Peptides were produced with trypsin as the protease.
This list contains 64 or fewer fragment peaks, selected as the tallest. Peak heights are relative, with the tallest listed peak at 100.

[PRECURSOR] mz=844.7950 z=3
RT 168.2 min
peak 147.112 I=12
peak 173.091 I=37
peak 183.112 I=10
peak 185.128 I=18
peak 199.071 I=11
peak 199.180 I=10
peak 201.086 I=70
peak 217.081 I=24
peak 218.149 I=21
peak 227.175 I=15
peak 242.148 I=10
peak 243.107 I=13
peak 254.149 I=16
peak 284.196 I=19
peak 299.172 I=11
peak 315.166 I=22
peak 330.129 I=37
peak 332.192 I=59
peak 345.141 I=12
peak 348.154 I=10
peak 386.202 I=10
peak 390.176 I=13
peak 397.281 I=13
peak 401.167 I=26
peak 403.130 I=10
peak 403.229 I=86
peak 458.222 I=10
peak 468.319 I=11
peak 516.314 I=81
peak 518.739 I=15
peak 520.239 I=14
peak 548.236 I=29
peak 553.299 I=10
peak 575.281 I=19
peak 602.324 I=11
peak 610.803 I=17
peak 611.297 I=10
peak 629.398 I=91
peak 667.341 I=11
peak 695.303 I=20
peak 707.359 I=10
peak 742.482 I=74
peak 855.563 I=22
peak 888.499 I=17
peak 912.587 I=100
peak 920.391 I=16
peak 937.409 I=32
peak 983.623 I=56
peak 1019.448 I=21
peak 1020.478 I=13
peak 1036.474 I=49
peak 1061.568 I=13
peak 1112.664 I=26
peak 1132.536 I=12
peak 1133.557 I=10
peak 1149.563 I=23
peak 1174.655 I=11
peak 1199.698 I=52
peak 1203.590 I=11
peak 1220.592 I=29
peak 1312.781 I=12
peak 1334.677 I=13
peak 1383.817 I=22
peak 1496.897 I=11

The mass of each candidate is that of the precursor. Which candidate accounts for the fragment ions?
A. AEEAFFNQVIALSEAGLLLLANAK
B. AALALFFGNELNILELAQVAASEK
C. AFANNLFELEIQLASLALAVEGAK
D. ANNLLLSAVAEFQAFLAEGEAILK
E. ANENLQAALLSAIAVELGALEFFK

Answer: A

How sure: secure
Ion assignments:
y1: 147.112
y2: 218.149
y3: 332.192
y4: 403.229
y5: 516.314
y6: 629.398
y7: 742.482
y8: 855.563
y9: 912.587
y10: 983.623
y11: 1112.664
y12: 1199.698
y13: 1312.781
y14: 1383.817
y15: 1496.897
b2: 201.086
b3: 330.129
b4: 401.167
b5: 548.236
b6: 695.303
b8: 937.409
b9: 1036.474
b10: 1149.563
b11: 1220.592
y3-NH3: 315.166
y4-NH3: 386.202
b9-NH3: 1019.448
b10-NH3: 1132.536
a2: 173.091
a5: 520.239
int(IA): 185.128
int(SE-H2O): 199.071
int(LL-CO): 199.180
int(SE): 217.081
int(LL): 227.175
int(AGL): 242.148
int(NQ): 243.107
int(VIA): 284.196
int(LAN): 299.172
int(SEAG): 345.141
int(EAF): 348.154
int(FNQ): 390.176
int(VIAL): 397.281